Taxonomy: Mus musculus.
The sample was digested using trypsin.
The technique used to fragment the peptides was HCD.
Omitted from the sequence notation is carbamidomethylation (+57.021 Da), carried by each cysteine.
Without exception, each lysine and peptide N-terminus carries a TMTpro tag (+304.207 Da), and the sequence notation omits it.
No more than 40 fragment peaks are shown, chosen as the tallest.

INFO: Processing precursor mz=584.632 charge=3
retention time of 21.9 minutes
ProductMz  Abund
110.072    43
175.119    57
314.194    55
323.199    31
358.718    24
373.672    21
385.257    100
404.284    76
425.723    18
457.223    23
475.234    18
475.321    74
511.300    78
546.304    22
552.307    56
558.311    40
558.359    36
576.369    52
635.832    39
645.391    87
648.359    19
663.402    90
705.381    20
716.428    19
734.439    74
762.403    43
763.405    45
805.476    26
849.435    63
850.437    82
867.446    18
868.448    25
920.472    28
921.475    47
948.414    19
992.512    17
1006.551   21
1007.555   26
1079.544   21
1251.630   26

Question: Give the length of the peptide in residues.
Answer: Residues: 15.

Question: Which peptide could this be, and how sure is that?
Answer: VATSAASGGHGS[+79.9663]PLR
Confidence: 0.99
Competing matches: none

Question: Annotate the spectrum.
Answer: imm(H) 110.07 | y1 175.12 | y6++ 373.67 | y3 385.26 | b1 404.28 | b2 475.32 | y5-H3PO4 511.30 | b3-H2O 558.36 | b3 576.37 | b4-H2O 645.39 | y6-H3PO4 648.36 | b4 663.40 | y7-H3PO4 705.38 | b5-H2O 716.43 | b5 734.44 | y8-H3PO4 762.40 | b6 805.48 | y9-H3PO4 849.44 | y10-H3PO4 920.47 | b9 1006.55 | b9 M+1 1007.56